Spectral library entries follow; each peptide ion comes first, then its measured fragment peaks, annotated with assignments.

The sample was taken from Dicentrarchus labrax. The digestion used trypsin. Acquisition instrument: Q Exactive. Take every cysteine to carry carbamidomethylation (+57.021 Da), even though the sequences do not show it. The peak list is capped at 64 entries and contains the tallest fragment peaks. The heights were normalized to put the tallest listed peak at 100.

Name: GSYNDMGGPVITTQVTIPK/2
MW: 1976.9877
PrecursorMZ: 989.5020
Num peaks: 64
136.076 50 Imm-Y
147.113 14 y1
169.133 7
223.108 7
226.155 15 y2-H2O
230.077 7 internal ND
244.165 100 y2
278.113 18 internal YN
290.113 12 b3-H2O
311.171 10 internal GGPV
331.162 5 internal TTQ
357.250 8 y3
376.114 5
393.140 18 internal YND
393.248 5
412.219 7
424.255 9
430.231 6 internal TTQV
431.157 5
458.295 15 y4
462.159 5
470.133 6
502.158 9
507.292 5
513.266 10
519.182 8 b5-H2O
520.168 7 b5-NH3
525.303 11
531.278 5
537.194 14 b5
543.313 7
557.364 9 y5
575.209 15
592.235 6
608.341 8
626.352 21
633.197 8
640.365 9 internal PVITTQ
644.361 7
650.222 7 b6-H2O
651.208 8 b6-NH3
668.234 5 b6
697.387 5
707.243 5 b7-H2O
739.433 8
747.236 6
786.472 10 y7
822.471 11
835.465 6
840.482 8
853.476 7
887.519 23 y8
935.552 10
936.512 6
954.530 5
960.486 5
992.580 5
1000.603 16 y9
1049.597 14
1196.724 41 y11
1253.746 20 y12
1310.767 52 y13
1441.809 13 y14
1556.831 9 y15
P(correct): 99%

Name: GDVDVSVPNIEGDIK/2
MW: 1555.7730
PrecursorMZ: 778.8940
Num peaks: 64
110.072 16
120.081 12
129.102 36 y1-H2O
130.086 10 y1-NH3
136.076 12
147.113 10 y1
157.133 5
159.076 5
169.097 6
173.056 9 b2
175.119 9
183.113 9
186.088 8
187.108 13
187.144 7
197.129 6
199.108 8
200.139 5
201.123 7
212.103 16
215.103 24
226.118 5
227.103 13
228.134 9
233.128 14
258.108 5
258.145 5
260.197 11 y2
272.124 11 b3
284.124 6
300.155 6 internal IEG
325.188 8 internal PNI
326.171 9
341.146 9
343.198 5
359.155 6 a4
387.151 32 b4
395.193 8
423.187 11
432.244 10 y4
441.198 7
454.230 8 internal PNIE
456.172 6
486.221 6 b5
516.315 6
538.215 14
555.241 9 b6-H2O
561.288 15 y5
626.277 24 internal PNIEGD
666.354 8
729.371 8
737.392 15
868.424 7
885.467 100 y8
907.497 11
931.527 5
975.491 7
984.533 11 y9
1054.562 9
1057.550 7
1071.570 27 y10
1074.546 10
1155.616 8
1282.700 5
P(correct): 99%

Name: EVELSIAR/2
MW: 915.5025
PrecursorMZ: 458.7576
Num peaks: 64
70.066 27
72.081 65 Imm-V
74.061 6
84.045 7 Imm-E-H2O
84.081 12
86.097 100 Imm-L/I
101.071 3
102.055 28 a1
104.053 4
110.071 6
112.087 3 Imm-R-NH3
116.071 3
120.081 10
128.107 8
129.066 3
129.102 17
130.050 2
130.086 6
136.076 13
138.091 3
143.117 2
147.113 9
155.117 3
158.092 4 y1-NH3
173.128 18
175.119 21 y1
183.113 48
183.121 3
185.164 3
197.128 6
199.180 25
201.123 53 a2
211.107 17 b2-H2O
213.159 3
215.139 4 internal EL-CO
216.097 2
225.123 3 internal EL-H2O
227.175 6
229.118 11 b2
229.129 4 y2-NH3
233.128 4
243.133 3 internal EL
244.165 5
246.156 21 y2
260.197 6
261.123 8
310.176 5
312.155 5
340.150 6 b3-H2O
359.183 8
359.239 13 y3
363.180 2
375.224 2
408.190 5
409.194 6
442.731 2
446.240 3
446.271 47 y4
543.252 2
559.356 21 y5
620.306 3
670.387 6 y6-H2O
688.398 20 y6
717.357 6
P(correct): 99%